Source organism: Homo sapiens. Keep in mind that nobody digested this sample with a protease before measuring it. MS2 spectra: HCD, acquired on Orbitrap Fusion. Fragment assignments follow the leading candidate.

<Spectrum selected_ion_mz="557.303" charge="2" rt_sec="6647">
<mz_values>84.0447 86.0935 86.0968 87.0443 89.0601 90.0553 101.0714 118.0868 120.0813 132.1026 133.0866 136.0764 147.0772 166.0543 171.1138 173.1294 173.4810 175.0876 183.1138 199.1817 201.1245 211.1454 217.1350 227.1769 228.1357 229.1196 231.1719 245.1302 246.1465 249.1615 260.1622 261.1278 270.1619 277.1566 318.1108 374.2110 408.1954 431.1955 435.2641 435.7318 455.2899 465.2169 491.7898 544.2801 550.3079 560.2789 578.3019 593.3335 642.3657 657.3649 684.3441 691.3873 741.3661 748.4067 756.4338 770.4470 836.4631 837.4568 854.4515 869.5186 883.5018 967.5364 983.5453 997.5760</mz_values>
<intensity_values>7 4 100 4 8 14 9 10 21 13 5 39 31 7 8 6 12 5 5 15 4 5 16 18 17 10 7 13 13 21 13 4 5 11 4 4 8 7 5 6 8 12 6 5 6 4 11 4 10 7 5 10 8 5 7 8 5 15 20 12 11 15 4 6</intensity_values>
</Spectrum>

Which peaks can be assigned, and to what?
90.0553 (y1 +A); 147.0772 (y2 +G); 260.1622 (y3 +L); 593.3335 (y6 +YGI); 837.4568 (y8 +PF); 277.1566 (b2 +YI); 374.2110 (b3 +P); 684.3441 (b5 +FY); 741.3661 (b6 +G); 854.4515 (b7 +I); 967.5364 (b8 +L); 249.1615 (a2); 171.1138 (int(GI)); 199.1817 (int(IL-CO)); 211.1454 (int(IP)); 217.1350 (int(PF-CO)); 227.1769 (int(IL)); 245.1302 (int(PF)); 408.1954 (int(PFY)); 465.2169 (int(PFYG)); 578.3019 (int(PFYGI)); 691.3873 (int(PFYGIL)); 86.0968 (Imm-L/I); 120.0813 (Imm-F); 136.0764 (Imm-Y)

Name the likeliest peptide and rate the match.
YIPFYGILGA
Estimated probability: 99%